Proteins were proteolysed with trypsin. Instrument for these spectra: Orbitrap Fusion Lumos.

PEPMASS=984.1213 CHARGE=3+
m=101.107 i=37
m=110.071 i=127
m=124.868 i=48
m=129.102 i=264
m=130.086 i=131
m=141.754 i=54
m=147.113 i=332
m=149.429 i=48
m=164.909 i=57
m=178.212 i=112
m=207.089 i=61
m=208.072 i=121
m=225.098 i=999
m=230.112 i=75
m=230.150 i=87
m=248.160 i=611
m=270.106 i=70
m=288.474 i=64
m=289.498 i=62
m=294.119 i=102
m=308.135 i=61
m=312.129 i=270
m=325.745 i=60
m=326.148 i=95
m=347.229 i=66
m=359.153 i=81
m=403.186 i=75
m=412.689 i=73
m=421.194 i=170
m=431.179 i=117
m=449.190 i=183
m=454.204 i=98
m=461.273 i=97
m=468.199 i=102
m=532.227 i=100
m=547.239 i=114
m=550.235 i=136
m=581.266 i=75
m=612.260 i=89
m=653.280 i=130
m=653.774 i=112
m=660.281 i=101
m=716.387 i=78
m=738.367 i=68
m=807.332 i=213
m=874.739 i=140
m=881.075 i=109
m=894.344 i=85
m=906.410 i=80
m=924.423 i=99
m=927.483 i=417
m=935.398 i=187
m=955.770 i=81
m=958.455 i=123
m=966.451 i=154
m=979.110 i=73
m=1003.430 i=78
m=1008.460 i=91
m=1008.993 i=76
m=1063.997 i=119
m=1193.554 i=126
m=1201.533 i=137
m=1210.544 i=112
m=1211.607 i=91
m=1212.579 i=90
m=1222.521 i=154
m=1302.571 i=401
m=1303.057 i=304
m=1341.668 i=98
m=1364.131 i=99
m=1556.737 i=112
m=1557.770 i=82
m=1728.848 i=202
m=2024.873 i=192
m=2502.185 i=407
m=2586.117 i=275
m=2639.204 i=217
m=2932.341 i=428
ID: SHSHTQEQTGETASEEQRPGGPSANVTK [0.99]
PTMs: none | Precursor error: -1.0 ppm | Residues the ladder does not order: S1-H2, Q6-E7, T9-G10, T12-A13, S14-R18, P19-G21, P22-A24
Fragment annotation: y1+ (147.11), y2+ (248.16), y3+ (347.23), y4+ (461.27), y7+ (716.39), y10+ (927.48), y15+ (1556.74), y17+ (1728.85), y24+ (2502.19), y25+ (2639.20), b2+ (225.10), b3+ (312.13), b4+ (449.19), b5+ (550.24), b7+ (807.33), b8+ (935.40), b8++ (468.20), b10++ (547.24), b11+ (1222.52), b25++ (1302.57), y1-H2O+ (129.10), y1-NH3+ (130.09), y2-H2O+ (230.15), y21-NH3++ (1064.00), b2-H2O+ (207.09), b3-H2O+ (294.12), b4-H2O+ (431.18), b5-H2O+ (532.23), b6-H2O+ (660.28), b12-H2O++ (653.28), b12-NH3++ (653.77), b18-H2O++ (1003.43), b23-NH3++ (1201.53), b25-H2O+ (2586.12), a4+ (421.19), int(TQ) (230.11), int(SHT-H2O) (308.14), int(SHT) (326.15), int(TQE) (359.15), int(SHTQ) (454.20), imm(K) (101.11), imm(H) (110.07)